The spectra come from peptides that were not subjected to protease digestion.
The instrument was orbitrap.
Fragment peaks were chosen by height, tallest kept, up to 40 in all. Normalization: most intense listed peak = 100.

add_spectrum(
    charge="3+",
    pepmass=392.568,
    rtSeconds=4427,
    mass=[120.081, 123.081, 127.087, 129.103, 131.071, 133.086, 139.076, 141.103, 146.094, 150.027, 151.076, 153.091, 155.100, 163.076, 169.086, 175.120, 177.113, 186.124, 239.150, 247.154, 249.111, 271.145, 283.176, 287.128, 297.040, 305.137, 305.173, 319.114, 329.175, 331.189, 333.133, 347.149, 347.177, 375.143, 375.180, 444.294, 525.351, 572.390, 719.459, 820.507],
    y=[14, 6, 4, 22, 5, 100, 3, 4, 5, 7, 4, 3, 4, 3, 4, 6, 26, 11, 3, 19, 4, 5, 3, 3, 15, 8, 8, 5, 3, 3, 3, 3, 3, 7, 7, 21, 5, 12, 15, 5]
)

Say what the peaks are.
[(175.120, "y1"), (444.294, "y4"), (572.390, "y5"), (719.459, "y6"), (820.507, "y7"), (186.124, "a2"), (120.081, "imm F")]

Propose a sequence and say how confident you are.
NVAATFKGIVR [99%]